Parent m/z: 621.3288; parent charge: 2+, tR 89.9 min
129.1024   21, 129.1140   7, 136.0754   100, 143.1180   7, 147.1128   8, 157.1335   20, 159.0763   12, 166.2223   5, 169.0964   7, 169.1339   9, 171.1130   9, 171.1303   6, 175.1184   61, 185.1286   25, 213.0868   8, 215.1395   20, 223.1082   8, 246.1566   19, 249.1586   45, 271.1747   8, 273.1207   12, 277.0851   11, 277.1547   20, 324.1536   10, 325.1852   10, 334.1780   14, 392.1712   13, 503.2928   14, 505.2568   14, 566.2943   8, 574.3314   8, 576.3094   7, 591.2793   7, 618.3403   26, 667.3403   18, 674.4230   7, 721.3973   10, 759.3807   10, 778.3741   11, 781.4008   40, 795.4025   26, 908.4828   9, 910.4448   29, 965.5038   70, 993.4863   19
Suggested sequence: YLGLQTLYDR
Assignment confidence: almost certain, 99%
Theoretical neutral mass: 1240.6452 Da; Precursor mass error: -1.7 ppm; Bonds covered: 6 of 9; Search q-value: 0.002; Protein match: Ribonucleoside-diphosphate reductase (nrdA, Q1LIR6); Residues: 300-309; Organism: Cupriavidus metallidurans; Peptide ends: one end was not made by the enzyme; Order taken from the database: Y1-L2, L7-D9
Fragment annotation: 175.1184 is y1+, 566.2943 is y4+, 667.3403 is y5+, 795.4025 is y6+, 908.4828 is y7+, 965.5038 is y8+, 277.1547 is b2+, 334.1780 is b3+, 273.1207 is y2-NH3+, 778.3741 is y6-NH3+, 249.1586 is a2+, 143.1180 is internal-LG-CO, 171.1130 is internal-LG, 215.1395 is internal-TL, 129.1140 is imm. R, 136.0754 is imm. Y

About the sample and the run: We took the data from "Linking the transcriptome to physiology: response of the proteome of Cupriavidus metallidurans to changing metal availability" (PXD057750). Sample source (organism): Cupriavidus metallidurans CH34. Experimental condition: medium: Tris-buffered mineral salt medium with sodium gluconate. Protein digestion was performed with trypsin. Mass spectrometer: Orbitrap Exploris 480. Fragmentation method: HCD.